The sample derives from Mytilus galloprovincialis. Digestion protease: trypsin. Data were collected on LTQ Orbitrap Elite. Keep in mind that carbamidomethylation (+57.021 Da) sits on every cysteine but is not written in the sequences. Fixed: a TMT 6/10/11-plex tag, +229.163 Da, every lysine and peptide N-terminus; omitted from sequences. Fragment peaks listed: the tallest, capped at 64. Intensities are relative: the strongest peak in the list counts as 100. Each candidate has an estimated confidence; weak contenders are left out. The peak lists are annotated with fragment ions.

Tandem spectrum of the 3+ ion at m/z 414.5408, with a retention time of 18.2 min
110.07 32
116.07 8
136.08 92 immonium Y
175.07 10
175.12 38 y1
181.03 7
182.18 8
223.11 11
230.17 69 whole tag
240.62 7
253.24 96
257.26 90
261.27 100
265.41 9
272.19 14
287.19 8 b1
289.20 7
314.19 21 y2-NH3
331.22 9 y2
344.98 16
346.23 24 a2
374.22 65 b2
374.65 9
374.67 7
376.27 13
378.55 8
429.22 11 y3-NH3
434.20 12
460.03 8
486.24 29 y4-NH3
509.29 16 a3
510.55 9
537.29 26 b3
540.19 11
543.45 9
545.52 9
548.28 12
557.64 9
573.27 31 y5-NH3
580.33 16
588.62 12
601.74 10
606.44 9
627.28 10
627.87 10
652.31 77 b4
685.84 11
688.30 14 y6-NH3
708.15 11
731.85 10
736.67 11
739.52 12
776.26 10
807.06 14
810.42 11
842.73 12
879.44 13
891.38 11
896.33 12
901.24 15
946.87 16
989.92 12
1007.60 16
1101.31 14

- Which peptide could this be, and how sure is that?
  GSYDSGDRR - 99%